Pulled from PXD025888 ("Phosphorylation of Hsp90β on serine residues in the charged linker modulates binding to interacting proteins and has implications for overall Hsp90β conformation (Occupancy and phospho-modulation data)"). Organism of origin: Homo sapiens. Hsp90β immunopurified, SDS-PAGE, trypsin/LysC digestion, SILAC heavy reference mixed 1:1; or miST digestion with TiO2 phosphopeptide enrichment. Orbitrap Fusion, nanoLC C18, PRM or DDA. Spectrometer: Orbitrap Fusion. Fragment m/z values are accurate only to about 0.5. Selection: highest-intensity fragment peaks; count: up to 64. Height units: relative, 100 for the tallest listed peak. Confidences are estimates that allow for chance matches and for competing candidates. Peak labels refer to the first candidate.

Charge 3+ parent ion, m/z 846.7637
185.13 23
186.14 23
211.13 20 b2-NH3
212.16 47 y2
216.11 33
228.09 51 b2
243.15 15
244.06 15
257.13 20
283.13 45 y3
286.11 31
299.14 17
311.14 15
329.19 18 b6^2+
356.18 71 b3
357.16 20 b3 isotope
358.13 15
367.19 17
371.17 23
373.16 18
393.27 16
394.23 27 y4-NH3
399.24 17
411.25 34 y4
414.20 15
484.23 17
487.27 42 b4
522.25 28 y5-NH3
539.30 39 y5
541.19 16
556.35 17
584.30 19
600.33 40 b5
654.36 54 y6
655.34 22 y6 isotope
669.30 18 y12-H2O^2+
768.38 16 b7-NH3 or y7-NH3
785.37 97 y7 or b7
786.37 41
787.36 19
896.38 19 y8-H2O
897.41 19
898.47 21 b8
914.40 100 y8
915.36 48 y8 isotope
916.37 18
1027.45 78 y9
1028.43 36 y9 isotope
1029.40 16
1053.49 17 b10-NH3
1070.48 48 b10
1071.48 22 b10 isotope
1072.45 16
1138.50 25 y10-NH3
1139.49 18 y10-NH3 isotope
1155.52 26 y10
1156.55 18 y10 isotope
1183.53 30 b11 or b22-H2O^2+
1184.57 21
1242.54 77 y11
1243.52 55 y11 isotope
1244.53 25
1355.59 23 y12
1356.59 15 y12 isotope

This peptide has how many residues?
Peptide length = 23 residues.

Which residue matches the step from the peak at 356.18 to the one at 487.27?
Here the gap is 131.09, a match for methionine (M) with its residue mass of 131.04.

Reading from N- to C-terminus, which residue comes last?
K = lysine.

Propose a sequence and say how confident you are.
VQQMIGQIDGLISQLEMDQQAGK[Label:13C(6)15N(2)] 99%

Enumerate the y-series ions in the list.
y2, y3, y4, y5, y6, y8, y9, y10, y11 and y12.

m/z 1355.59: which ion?
That peak, m/z 1355.59, is y12: the last 12 residues (ISQLEMDQQAGK), charge 1+.